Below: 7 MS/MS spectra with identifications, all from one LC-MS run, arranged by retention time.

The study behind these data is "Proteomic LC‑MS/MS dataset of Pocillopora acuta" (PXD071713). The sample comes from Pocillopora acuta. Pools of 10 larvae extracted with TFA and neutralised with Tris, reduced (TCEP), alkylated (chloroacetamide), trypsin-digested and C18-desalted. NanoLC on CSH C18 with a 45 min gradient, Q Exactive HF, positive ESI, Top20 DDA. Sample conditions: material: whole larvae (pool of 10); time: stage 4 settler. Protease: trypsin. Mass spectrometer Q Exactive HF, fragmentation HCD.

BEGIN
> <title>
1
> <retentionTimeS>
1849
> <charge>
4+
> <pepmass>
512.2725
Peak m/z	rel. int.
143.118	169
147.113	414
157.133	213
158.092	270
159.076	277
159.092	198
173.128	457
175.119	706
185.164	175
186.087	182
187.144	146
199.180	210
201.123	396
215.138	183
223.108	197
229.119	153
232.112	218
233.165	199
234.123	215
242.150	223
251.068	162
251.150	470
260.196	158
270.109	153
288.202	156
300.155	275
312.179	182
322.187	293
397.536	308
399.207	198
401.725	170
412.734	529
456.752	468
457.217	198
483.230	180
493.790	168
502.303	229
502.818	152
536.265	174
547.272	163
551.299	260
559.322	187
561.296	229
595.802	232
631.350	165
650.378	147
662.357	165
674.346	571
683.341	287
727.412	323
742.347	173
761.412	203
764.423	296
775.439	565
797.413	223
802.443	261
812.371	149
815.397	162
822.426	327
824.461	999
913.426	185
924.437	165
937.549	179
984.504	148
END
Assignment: GTLKPADNFDALKDAEALR at M+1 - secure, 99%
Matched intensity: 22%
Peaks accounted for: 158.09 -> y1-NH3; 159.08 -> b2; 175.12 -> y1; 288.20 -> y2; 300.16 -> int(DAL); 399.21 -> b8++; 401.73 -> y7++; 493.79 -> y9++; 551.30 -> y10++; 559.32 -> y5; 674.35 -> y6; 797.41 -> b8; 802.44 -> y7

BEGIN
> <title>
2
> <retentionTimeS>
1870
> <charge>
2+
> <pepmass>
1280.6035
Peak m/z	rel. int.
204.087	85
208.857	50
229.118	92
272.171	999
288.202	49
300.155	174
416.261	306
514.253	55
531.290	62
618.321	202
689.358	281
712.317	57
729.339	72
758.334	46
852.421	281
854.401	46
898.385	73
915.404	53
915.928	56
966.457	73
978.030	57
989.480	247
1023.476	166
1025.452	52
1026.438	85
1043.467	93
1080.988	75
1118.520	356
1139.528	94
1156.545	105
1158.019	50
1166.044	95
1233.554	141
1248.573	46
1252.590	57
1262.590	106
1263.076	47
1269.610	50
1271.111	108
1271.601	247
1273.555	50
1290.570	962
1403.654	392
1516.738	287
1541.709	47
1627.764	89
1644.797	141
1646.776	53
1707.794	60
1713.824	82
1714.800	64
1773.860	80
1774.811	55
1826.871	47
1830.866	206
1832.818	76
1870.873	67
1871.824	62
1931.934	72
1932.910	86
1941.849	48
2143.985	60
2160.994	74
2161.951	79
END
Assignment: LDAVDNTGEQLIGDEHYASDQIR at M+1 - secure, 99%
Matched intensity: 73%
Peaks accounted for: 229.12 -> b2; 288.20 -> y2; 300.16 -> b3; 416.26 -> y3; 514.25 -> b5; 531.29 -> y4; 618.32 -> y5; 689.36 -> y6; 712.32 -> b7-NH3; 729.34 -> b7; 852.42 -> y7; 854.40 -> b16++; 898.39 -> b9-NH3; 915.40 -> b9; 915.93 -> y16++; 966.46 -> y17++; 989.48 -> y8; 1023.48 -> y18++; 1025.45 -> b10-H2O; 1026.44 -> b10-NH3; 1043.47 -> b10; 1080.99 -> y19++; 1118.52 -> y9; 1139.53 -> b11-NH3; 1156.55 -> b11; 1166.04 -> y21++; 1233.55 -> y10; 1252.59 -> b12-NH3; 1271.11 -> prec-H2O++; 1271.60 -> prec-NH3++; 1273.56 -> y11-NH3; 1290.57 -> y11; 1403.65 -> y12; 1516.74 -> y13; 1627.76 -> y14-NH3; 1644.80 -> y14; 1707.79 -> b16; 1773.86 -> y15; 1830.87 -> y16; 1870.87 -> b17; 1931.93 -> y17; 2160.99 -> y19

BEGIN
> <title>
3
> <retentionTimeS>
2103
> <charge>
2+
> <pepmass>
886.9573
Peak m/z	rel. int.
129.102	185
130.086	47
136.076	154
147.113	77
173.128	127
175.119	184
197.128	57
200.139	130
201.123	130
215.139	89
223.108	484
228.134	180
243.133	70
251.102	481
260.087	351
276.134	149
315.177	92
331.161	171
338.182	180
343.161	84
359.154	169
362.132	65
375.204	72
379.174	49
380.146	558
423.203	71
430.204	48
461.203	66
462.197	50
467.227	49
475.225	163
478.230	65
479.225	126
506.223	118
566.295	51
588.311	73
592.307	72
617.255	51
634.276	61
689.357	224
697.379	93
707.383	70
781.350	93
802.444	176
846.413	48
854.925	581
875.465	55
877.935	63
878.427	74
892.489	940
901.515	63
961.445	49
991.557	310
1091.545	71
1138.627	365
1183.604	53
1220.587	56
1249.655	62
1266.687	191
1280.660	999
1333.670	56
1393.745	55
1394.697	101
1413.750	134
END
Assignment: SGDVFQFVPTKVEYR at M+1 - secure, 99%
Matched intensity: 39%
Peaks accounted for: 136.08 -> Y immonium; 175.12 -> y1; 260.09 -> b3; 331.16 -> a4; 338.18 -> y2; 359.15 -> b4; 375.20 -> int(VFQ); 423.20 -> int(FQF); 467.23 -> y3; 478.23 -> a5; 506.22 -> b5; 566.30 -> y4; 617.26 -> b6-NH3; 634.28 -> b6; 707.38 -> y11++; 781.35 -> b7; 875.47 -> y7-NH3; 877.94 -> prec-NH3++; 892.49 -> y7; 991.56 -> y8; 1138.63 -> y9; 1249.66 -> y10-NH3; 1266.69 -> y10; 1413.75 -> y11

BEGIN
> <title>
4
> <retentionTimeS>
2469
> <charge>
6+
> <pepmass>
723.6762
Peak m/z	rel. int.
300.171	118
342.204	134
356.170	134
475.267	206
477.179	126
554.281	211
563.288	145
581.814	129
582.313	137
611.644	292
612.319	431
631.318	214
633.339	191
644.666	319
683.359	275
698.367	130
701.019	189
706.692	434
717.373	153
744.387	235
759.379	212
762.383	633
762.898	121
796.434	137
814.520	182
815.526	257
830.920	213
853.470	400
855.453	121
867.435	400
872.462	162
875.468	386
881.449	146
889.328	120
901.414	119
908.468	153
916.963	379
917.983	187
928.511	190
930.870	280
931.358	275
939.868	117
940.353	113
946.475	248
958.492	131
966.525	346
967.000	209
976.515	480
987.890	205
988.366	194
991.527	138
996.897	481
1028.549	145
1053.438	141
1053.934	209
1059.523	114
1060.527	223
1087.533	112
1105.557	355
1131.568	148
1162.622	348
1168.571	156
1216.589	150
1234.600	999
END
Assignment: AHFDEDETFTHDTSSGTNLLWVATHEFGHSLGLAHSNVR at M+1 - probable, 90%
Matched intensity: 40%
Peaks accounted for: 356.17 -> b3; 475.27 -> y4; 554.28 -> y15+++; 611.64 -> y17+++; 612.32 -> y5; 644.67 -> y18+++; 683.36 -> y6; 706.69 -> y19+++; 744.39 -> y20+++; 762.38 -> y14++; 796.43 -> y7; 830.92 -> y15++; 853.47 -> y8; 881.45 -> y16++; 916.96 -> y17++; 930.87 -> b17-H2O++; 939.87 -> b17++; 987.89 -> b18-H2O++; 996.90 -> b18++; 1053.44 -> b19++; 1053.93 -> b19++ iso1; 1059.52 -> y19++

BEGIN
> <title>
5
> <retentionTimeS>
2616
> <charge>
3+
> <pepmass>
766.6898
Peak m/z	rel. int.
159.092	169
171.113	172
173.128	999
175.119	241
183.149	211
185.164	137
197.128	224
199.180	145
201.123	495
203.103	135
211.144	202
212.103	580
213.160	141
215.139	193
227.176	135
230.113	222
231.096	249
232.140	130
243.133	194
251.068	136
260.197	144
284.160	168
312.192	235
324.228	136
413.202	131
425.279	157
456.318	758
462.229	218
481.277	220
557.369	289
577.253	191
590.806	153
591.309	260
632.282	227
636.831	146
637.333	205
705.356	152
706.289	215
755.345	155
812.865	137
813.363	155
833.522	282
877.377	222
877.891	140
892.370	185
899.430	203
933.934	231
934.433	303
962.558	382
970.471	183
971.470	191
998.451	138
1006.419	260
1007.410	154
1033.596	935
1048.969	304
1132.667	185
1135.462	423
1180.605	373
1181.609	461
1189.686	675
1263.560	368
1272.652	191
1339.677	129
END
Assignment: SLTELEDFVKENWEDTEGR at M+1 - secure, 99%
Matched intensity: 37%
Peaks accounted for: 159.09 -> W immonium; 173.13 -> a2; 175.12 -> y1; 201.12 -> b2; 232.14 -> y2; 284.16 -> b3-H2O; 413.20 -> b4-H2O; 462.23 -> y4; 577.25 -> y5; 632.28 -> y10++; 706.29 -> y6; 755.35 -> y12++; 812.87 -> y13++; 813.36 -> y13++ iso1; 877.38 -> y14++; 892.37 -> y7; 933.93 -> y15++; 934.43 -> y15++ iso1; 998.45 -> y16++; 1006.42 -> y8; 1048.97 -> y17++; 1135.46 -> y9; 1263.56 -> y10

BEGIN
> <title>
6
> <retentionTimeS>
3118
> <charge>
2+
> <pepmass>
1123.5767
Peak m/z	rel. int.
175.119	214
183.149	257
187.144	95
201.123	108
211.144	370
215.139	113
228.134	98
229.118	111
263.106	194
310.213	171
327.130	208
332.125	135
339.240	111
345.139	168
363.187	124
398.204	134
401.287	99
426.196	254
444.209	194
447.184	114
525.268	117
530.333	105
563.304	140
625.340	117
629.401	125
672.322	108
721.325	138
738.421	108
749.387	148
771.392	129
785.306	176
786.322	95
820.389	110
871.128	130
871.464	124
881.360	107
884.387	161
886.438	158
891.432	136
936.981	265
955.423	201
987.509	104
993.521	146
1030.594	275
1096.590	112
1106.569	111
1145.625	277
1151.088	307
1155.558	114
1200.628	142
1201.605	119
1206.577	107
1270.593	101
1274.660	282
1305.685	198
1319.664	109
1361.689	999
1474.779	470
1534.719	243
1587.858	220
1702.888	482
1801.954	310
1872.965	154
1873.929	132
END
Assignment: ESGAVVDLLSEDSSNIVELIR at M+1 - secure, 99%
Matched intensity: 45%
Peaks accounted for: 175.12 -> y1; 201.12 -> int(LS); 228.13 -> int(NI); 229.12 -> int(DL); 327.13 -> b4-H2O; 345.14 -> b4; 401.29 -> y3; 426.20 -> b5-H2O; 444.21 -> b5; 525.27 -> b6-H2O; 530.33 -> y4; 629.40 -> y5; 771.39 -> b8; 1030.59 -> y9; 1145.63 -> y10; 1274.66 -> y11; 1361.69 -> y12; 1474.78 -> y13; 1587.86 -> y14; 1702.89 -> y15; 1801.95 -> y16

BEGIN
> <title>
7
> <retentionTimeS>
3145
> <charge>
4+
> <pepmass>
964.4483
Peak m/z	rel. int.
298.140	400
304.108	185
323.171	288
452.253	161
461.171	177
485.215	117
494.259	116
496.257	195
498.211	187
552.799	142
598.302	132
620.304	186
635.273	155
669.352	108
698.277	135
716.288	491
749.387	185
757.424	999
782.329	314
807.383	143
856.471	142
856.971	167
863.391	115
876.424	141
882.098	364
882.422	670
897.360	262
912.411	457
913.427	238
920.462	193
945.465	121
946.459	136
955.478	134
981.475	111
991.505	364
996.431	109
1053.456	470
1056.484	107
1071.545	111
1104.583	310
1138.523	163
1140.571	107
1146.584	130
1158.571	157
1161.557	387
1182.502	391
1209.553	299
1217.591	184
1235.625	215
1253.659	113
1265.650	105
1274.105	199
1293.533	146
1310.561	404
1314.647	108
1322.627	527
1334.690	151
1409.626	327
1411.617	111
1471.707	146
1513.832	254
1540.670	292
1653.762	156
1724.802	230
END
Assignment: MDVDPSAPVPEAPPQPNC[Carbamidomethyl]LIALMVQEGVDFHC[Carbamidomethyl]YR at M+2 - secure, 99%
Matched intensity: 54%; From protein: Uncharacterized protein (pdam_00000503, A0A3M6TYH7); Residues: 246-279
Peaks accounted for: 298.14 -> int(PEA); 323.17 -> int(PPQ); 452.25 -> int(PSAPV); 461.17 -> b4; 485.22 -> int(PNC[Carbamidomethyl]L); 494.26 -> int(PVPEA); 498.21 -> y3; 598.30 -> int(PNC[Carbamidomethyl]LI); 620.30 -> int(PEAPPQ); 635.27 -> y4; 698.28 -> b7-H2O; 716.29 -> b7; 782.33 -> y5; 882.10 -> y22+++; 897.36 -> y6; 912.41 -> b9; 996.43 -> y7; 1053.46 -> y8; 1138.52 -> b11; 1161.56 -> y19++; 1182.50 -> y9; 1209.55 -> b12; 1274.11 -> y21++; 1293.53 -> y10-NH3; 1310.56 -> y10; 1322.63 -> y22++; 1409.63 -> y11; 1540.67 -> y12; 1653.76 -> y13; 1724.80 -> y14